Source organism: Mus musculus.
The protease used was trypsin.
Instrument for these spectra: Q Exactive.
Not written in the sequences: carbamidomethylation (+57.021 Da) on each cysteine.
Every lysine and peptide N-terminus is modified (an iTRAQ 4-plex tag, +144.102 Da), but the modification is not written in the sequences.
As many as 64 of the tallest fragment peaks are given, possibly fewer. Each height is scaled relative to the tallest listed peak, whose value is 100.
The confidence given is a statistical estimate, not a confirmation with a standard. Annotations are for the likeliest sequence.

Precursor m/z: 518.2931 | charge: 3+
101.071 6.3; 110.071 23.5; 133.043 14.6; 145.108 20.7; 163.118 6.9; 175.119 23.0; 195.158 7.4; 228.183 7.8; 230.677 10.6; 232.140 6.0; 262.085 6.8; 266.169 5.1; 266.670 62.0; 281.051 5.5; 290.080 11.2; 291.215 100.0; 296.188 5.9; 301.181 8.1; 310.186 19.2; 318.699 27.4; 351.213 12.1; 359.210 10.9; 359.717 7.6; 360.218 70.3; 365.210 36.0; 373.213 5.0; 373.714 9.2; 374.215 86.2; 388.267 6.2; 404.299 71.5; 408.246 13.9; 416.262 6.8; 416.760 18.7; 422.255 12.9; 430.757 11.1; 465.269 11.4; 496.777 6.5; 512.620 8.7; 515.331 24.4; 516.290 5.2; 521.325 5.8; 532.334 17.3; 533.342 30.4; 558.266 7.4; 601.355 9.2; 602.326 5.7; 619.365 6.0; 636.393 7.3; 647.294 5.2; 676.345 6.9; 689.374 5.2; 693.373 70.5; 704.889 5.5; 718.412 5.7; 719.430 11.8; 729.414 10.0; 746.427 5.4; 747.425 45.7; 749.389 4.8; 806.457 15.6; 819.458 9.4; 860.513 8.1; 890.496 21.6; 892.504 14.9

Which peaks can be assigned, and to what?
Imm-Q (101.07), Imm-C(cam) (133.04), intact tag (145.11), internal-CE-CO (262.09), b2++ (266.67), internal-CE (290.08), y1+ (291.22), b3-H2O++ (301.18), b3++ (310.19), b4-H2O++ (365.21), b4++ (374.22), y2+ (404.30), b5++ (430.76), prec-NH3+++ (512.62), y3-H2O+ (515.33), b2+ (532.33), y3+ (533.34), b3-H2O+ (601.36), b3+ (619.37), y4-NH3+ (676.35), y4+ (693.37), a4+ (719.43), b4-H2O+ (729.41), b4+ (747.43), y5+ (806.46), b5+ (860.51)

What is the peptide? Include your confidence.
KDSQICELK
Match probability: 99%

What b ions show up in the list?
b2, b3, b4 and b5.